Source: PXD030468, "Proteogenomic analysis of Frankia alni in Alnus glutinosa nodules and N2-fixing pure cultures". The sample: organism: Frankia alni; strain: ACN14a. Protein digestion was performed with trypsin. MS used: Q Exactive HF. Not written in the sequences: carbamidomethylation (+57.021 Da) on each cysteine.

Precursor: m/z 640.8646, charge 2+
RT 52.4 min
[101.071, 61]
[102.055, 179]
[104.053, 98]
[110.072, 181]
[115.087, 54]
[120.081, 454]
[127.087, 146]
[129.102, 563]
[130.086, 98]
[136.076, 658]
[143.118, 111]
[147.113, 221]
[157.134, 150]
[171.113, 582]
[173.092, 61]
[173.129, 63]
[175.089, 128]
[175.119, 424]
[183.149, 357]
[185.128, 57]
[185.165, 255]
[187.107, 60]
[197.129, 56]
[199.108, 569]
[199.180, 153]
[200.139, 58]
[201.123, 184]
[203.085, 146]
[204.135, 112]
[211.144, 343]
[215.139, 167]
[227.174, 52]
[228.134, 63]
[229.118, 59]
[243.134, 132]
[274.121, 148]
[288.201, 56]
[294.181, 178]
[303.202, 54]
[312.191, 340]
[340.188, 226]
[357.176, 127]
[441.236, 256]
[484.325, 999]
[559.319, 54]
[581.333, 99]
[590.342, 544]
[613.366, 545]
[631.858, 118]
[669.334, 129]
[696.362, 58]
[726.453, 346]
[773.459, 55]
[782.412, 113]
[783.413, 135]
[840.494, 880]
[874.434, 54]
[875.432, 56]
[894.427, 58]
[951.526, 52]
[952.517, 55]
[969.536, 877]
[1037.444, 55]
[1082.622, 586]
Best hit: TPLENLEPVLR (firm)
Modifications: none | Chemical formula: C57H97N15O18 | Theoretical neutral mass: 1279.7136 Da | Explained intensity: 64% | Bond coverage: 9 of 10 | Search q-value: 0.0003 | Observed mass: 1279.715 Da
Assignments: 175.119 = y1 +R | 288.201 = y2 +L | 484.325 = y4 +PV | 613.366 = y5 +E | 726.453 = y6 +L | 840.494 = y7 +N | 969.536 = y8 +E | 1082.622 = y9 +L | 590.342 = y10++ +P | 199.108 = b2 +TP | 312.191 = b3 +L | 441.236 = b4 +E | 951.526 = y8-H2O | 952.517 = y8-NH3 | 581.333 = y10-H2O++ | 294.181 = b3-H2O | 171.113 = a2 | 631.858 = prec-H2O++ | 183.149 = int PL-CO | 197.129 = int PV | 200.139 = int NL-CO | 211.144 = int PL | 215.139 = int LE-CO | 228.134 = int NL | 243.134 = int LE | 340.188 = int PLE | 357.176 = int LEN | 102.055 = Imm-E